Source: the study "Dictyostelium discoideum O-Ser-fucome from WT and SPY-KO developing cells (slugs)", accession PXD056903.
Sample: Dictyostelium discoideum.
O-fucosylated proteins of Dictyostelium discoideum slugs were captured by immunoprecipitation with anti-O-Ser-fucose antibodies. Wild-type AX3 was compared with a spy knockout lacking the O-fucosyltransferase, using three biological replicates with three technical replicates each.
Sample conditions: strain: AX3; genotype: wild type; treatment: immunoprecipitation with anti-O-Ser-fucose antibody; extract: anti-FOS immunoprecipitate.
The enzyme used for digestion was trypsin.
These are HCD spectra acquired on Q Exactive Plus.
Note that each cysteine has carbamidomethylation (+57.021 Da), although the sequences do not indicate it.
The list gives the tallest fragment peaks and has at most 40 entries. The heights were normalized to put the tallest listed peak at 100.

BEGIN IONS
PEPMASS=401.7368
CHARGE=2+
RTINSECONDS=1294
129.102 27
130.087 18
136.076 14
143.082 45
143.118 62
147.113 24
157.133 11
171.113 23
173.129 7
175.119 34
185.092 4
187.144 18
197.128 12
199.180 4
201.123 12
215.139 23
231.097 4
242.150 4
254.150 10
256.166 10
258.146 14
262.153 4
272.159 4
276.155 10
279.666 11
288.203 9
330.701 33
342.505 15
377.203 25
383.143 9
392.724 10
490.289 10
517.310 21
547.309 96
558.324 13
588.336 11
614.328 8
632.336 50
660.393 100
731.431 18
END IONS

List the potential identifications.
AALGLTEK
Reliability: very high
Runners-up: -

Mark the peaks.
129.102 = y1-18 | 130.087 = y1-17 | 143.082 = b2 | 143.118 = internal-LG-28 | 147.113 = y1 | 171.113 = internal-LG | 187.144 = internal-LT-28 | 197.128 = internal-LT-18 | 215.139 = internal-LT | 231.097 = internal-TE | 242.150 = internal-ALG | 254.150 = internal-GLT-18 | 256.166 = b3 | 258.146 = y2-18 | 272.159 = internal-GLT | 276.155 = y2 | 330.701 = y6^2 | 377.203 = y3 | 490.289 = y4 | 547.309 = y5 | 660.393 = y6 | 731.431 = y7

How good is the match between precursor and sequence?
Error in ppm: -0.7 (calculated m/z 401.7371).

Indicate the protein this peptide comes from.
Succinate dehydrogenase [ubiquinone] flavoprotein subunit, mitochondrial (sdhA, Q9U3X4), residues 54 to 61.

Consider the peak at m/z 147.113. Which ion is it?
The ion at m/z 147.113 is y1, corresponding to the last residue (K), charge 1+.

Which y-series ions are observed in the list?
y1, y2, y3, y4, y5, y6 and y7.